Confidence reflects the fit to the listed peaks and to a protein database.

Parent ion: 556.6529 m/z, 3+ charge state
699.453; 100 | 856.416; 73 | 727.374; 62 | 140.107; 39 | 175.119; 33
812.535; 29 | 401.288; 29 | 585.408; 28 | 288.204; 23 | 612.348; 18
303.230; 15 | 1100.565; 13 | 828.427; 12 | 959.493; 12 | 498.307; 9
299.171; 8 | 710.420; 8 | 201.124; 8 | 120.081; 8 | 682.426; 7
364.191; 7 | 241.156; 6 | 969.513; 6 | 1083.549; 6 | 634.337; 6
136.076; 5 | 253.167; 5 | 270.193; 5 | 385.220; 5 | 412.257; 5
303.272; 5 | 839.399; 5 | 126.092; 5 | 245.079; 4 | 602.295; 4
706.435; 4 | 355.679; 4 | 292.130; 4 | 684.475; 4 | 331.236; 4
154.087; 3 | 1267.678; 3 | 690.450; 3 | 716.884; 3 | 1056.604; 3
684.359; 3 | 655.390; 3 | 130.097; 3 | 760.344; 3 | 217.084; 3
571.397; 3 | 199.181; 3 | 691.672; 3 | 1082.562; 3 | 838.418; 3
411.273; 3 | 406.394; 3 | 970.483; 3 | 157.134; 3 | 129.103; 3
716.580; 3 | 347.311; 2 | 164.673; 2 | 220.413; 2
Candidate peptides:
1) IRDLNDEINK(prop)LLR: 90%
Modified residues: propionylation on K10; Molecular formula: C72H126N22O23; Mass error: +0.2 ppm; Matched intensity: 70%; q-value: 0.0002; Protein match: Pre-mRNA-splicing factor ISY1 homolog (ISY1, Q9ULR0); Species: Homo sapiens
Interpreted peaks: 175.119 (y(1)); 217.084 (internal DE-28); 245.079 (internal DE); 253.167 (b(2)-17); 270.193 (b(2)); 288.204 (y(2)); 299.171 (internal NK(prop)); 355.679 (b(6)-17^2); 364.191 (b(6)^2); 385.220 (b(3)); 401.288 (y(3)); 412.257 (internal INK(prop)); 498.307 (b(4)); 585.408 (y(4)); 612.348 (b(5)); 634.337 (b(10)^2); 682.426 (y(5)-17); 699.453 (y(5)); 727.374 (b(6)); 812.535 (y(6)); 828.427 (a(7)); 839.399 (b(7)-17); 856.416 (b(7)); 1056.604 (y(8)); 1083.549 (b(9)); 1267.678 (b(10))

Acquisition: Sample organism: Homo sapiens. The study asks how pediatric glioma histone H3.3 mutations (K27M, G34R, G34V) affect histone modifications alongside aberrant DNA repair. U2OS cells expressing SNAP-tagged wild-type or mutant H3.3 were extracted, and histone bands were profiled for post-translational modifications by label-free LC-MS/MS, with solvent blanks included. Experimental condition: strain: U2OS; material: cells (histone gel bands from total extract). Protease used: trypsin. The instrument in this experiment was Q Exactive HF; ions were fragmented by HCD.